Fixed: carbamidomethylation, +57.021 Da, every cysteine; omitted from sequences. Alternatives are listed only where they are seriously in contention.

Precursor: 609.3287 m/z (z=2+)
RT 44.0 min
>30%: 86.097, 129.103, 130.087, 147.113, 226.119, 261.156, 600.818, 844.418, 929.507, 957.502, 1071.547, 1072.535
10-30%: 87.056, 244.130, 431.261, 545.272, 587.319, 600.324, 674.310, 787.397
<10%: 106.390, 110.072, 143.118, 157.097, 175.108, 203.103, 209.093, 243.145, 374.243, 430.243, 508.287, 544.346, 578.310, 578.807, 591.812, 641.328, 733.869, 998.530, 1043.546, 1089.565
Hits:
1) TTARDELGLNK (very high, 99%)
PTMs: none
Formula: C50H88N16O19
Calculated mass: 1216.6412 Da
Precursor error: +1.4 ppm
Intensity explained: 81%
Bonds covered: 8 of 10
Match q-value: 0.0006
Species: Mus musculus
Order not fixed by the main ion series: A3-R4
Labelled peaks:
147.11	y1+
261.16	y2+
374.24	y3+
431.26	y4+
544.35	y5+
508.29	y9++
203.10	b2+
430.24	b4+
545.27	b5+
674.31	b6+
787.40	b7+
844.42	b8+
957.50	b9+
1071.55	b10+
129.10	y1-H2O+
130.09	y1-NH3+
243.15	y2-H2O+
244.13	y2-NH3+
998.53	y9-NH3+
175.11	a2+
929.51	a9+
1043.55	a10+
600.32	precursor-H2O++
600.82	precursor-NH3++
86.10	imm L/I
87.06	imm N

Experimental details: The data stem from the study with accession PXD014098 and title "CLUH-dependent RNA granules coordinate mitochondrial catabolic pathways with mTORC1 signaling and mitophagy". Sample source (organism): Mus musculus. Experimental condition: material: primary hepatocytes; genotype: liver-specific Cluh knockout. Digestion protease: trypsin. Fragmentation: HCD; instrument: Q Exactive.